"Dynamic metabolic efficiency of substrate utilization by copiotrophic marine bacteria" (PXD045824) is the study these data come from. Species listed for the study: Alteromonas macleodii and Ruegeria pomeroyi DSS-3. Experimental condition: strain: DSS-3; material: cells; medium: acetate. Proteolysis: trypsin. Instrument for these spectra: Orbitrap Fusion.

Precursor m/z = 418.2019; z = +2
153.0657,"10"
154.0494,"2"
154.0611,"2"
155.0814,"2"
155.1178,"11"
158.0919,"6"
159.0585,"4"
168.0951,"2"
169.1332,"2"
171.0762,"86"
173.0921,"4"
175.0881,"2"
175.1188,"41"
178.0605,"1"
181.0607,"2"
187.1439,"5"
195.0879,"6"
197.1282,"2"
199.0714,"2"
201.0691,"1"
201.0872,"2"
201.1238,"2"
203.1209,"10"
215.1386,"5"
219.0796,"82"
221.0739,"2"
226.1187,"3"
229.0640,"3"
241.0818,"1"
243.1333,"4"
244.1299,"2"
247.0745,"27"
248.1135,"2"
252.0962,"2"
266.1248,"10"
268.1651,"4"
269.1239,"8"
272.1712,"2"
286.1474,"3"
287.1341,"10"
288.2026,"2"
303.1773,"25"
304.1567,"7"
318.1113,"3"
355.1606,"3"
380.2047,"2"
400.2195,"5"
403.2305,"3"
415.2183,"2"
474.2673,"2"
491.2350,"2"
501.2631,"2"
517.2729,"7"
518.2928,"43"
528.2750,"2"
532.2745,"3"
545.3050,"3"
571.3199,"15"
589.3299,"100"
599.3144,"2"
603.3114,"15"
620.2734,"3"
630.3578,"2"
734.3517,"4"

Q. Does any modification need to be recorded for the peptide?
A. No modifications to list.

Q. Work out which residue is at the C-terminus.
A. It is arginine (R).

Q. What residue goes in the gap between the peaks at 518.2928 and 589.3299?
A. They sit 71.0371 apart, and that matches alanine (A) (residue mass 71.0371).

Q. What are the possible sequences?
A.
* DMATIER (0.98)

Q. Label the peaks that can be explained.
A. 175.1188 = y1, 518.2928 = y4, 589.3299 = y5, 247.0745 = b2, 318.1113 = b3, 158.0919 = y1-NH3, 286.1474 = y2-H2O, 287.1341 = y2-NH3, 400.2195 = y3-NH3, 501.2631 = y4-NH3, 571.3199 = y5-H2O, 229.0640 = b2-H2O, 219.0796 = a2, 155.0814 = int(AT-H2O), 173.0921 = int(AT), 187.1439 = int(TI-CO), 197.1282 = int(TI-H2O), 215.1386 = int(TI), 243.1333 = int(IE), 415.2183 = int(ATIE)
Likely interfering peptide: GHAPQELVDQR [z=3] - 195.0879 = b2, 266.1248 = b3, 303.1773 = y2, 491.2350 = b5, 517.2729 = y4, 630.3578 = y5